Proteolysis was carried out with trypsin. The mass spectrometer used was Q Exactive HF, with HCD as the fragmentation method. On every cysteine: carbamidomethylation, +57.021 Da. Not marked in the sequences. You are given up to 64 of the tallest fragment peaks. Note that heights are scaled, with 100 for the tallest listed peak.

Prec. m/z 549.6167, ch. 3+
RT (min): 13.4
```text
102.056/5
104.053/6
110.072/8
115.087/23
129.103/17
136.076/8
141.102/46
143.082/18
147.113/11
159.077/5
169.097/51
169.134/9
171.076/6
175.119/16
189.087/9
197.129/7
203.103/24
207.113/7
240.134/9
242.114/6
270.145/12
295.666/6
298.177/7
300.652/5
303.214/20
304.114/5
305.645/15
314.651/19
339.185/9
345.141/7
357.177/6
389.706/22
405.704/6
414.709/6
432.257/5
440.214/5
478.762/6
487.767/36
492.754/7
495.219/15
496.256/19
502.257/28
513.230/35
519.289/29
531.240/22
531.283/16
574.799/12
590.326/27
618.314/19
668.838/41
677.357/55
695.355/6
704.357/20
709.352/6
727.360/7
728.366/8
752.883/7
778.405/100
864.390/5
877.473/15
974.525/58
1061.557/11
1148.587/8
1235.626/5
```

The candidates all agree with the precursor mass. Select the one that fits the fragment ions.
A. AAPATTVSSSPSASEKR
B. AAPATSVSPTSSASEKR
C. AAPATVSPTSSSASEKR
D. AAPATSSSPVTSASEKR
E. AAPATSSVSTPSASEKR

Which one? D, AAPATSSSPVTSASEKR. b and y ions that find a matching peak: 15 for A, 17 for B, 15 for C, 24 for D and 19 for E.

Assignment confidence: 0.99
Ion assignments: 102.056 is immonium E, 115.087 is a2+, 141.102 is int AP-CO, 143.082 is b2+, 159.077 is int SA, 169.097 is int AP, 169.134 is int PV-CO, 171.076 is int TS-H2O, 175.119 is y1+, 189.087 is int TS, 197.129 is int PV, 240.134 is b3+, 270.145 is int PAT, 295.666 is y5++, 298.177 is int PVT, 303.214 is y2+, 339.185 is y6++, 357.177 is int PATS, 389.706 is y7++, 432.257 is y3+, 478.762 is y9-H2O++, 487.767 is y9++, 502.257 is y4-NH3+, 519.289 is y4+, 531.240 is int PATSSS, 531.283 is y10++, 574.799 is y11++, 590.326 is y5+, 618.314 is y12++, 668.838 is y13++, 677.357 is y6+, 695.355 is y14-H2O++, 704.357 is y14++, 752.883 is y15++, 778.405 is y7+, 877.473 is y8+, 974.525 is y9+, 1061.557 is y10+, 1148.587 is y11+, 1235.626 is y12+